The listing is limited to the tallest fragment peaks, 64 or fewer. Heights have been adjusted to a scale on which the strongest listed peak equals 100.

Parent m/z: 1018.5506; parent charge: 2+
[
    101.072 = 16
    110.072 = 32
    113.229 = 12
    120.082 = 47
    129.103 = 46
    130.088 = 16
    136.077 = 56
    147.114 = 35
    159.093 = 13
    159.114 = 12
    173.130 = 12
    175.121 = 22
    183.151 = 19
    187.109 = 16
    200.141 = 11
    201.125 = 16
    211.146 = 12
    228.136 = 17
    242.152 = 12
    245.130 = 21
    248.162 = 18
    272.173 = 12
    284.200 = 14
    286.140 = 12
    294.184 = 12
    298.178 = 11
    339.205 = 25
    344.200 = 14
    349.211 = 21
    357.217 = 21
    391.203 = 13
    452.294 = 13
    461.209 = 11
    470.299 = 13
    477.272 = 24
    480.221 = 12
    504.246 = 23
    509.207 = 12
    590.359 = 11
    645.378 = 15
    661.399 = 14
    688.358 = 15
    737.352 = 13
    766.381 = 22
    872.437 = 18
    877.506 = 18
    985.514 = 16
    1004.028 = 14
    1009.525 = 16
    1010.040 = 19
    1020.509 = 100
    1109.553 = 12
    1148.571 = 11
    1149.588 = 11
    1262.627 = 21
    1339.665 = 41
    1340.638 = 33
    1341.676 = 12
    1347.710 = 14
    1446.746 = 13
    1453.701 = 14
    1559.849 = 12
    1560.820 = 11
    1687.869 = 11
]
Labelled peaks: immonium Y at 136.08; y1-H2O at 129.10; y11 at 1339.67; y1 at 147.11; b4-H2O at 339.21; y4 at 504.25; y6 at 766.38; b4 at 357.22; prec-NH3(2+) at 1010.04; y1-NH3 at 130.09; b2 at 187.11; y12 at 1453.70; int(IGL) at 284.20; b5-H2O at 452.29; b5 at 470.30; int(PYAEIY) at 737.35; a2 at 159.11; int(PYAE) at 461.21
Best match: SVIGLLNPYAEIYVNNEK (90%)
Mods: none
Molecular formula: C93H146N22O29
Mass error: +11.8 ppm
Matched intensity: 33%
Bond coverage: 8 of 17
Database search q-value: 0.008
Protein match: Uncharacterized protein (TCB3, A0A1D8PCX0)
Position in protein: 562-579
Protein's organism: Candida albicans
Residues whose order the peaks leave open: S1-V2, I3-G4, P8-I12, Y13-V14, N15-E17

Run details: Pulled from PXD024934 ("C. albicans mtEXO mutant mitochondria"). Organism(s): Candida albicans. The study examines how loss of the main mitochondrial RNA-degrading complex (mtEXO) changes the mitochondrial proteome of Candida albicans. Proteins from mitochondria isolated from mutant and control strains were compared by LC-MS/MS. Sample details: material: isolated mitochondria; extract: FASP trypsin digest. Enzyme: trypsin. Acquisition: HCD on LTQ Orbitrap Elite.